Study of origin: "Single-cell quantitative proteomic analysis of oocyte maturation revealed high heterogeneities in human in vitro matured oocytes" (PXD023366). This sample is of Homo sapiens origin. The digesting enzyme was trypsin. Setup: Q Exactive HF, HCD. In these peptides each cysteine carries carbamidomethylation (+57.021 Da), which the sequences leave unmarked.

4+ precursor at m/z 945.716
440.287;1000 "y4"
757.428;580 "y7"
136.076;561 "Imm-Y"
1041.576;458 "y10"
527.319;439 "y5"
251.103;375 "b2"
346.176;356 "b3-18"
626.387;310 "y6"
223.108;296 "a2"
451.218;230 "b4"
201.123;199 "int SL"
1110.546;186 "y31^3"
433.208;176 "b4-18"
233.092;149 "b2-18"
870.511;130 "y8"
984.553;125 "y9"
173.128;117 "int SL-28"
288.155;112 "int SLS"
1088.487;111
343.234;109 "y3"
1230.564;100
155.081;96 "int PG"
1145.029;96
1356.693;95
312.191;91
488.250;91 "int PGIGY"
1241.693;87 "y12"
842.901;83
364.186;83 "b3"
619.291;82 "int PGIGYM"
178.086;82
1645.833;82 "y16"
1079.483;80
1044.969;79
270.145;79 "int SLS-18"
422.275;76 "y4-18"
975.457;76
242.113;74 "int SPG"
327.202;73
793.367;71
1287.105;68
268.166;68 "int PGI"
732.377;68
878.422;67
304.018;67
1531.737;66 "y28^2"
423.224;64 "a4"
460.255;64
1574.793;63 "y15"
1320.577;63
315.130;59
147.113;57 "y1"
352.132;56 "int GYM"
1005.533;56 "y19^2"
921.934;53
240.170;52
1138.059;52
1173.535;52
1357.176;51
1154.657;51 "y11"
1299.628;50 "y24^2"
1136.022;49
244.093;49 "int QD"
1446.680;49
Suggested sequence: YSLSPGIGYMIQDTEDHKVASMDSIGNLMVSPPVK (prob. 99%)
Modifications: none | Monoisotopic mass: 3778.8256 Da | Protein: Inactive protein-arginine deiminase type-6 (PADI6, Q6TGC4) | Position in protein: 392-426 | Species: Homo sapiens